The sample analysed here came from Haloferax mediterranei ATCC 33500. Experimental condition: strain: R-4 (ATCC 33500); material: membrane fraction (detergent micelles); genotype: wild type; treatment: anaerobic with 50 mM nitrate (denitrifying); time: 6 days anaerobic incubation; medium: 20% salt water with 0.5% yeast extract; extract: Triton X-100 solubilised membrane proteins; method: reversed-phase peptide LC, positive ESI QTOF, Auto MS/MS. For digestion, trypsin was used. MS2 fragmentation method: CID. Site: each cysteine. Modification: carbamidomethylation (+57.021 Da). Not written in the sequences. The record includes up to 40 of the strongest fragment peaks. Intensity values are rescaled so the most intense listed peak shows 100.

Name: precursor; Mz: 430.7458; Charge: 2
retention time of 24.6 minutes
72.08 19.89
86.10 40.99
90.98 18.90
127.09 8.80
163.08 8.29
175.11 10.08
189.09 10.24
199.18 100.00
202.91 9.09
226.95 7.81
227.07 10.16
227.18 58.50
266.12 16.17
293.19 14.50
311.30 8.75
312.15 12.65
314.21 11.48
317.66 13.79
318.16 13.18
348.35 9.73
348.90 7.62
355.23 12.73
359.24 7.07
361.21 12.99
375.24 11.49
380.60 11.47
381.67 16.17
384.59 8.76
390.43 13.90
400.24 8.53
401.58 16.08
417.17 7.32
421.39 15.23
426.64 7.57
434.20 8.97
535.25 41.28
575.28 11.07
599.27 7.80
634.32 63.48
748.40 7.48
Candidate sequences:
  LIVTGSDR, probability 90%
PTMs: none
Formula: C36H65N11O13
Share of listed intensity explained: 52%
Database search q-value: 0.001
Species: Haloferax mediterranei
Neutral mass: 859.477 Da
Fragment ions: imm. V at 72.08, imm. L/I at 86.10, a2 at 199.18, b2 at 227.18, int. IVT at 314.21, y6 2+ at 317.66, y4-NH3 at 417.17, y4 at 434.20, y5 at 535.25, y6 at 634.32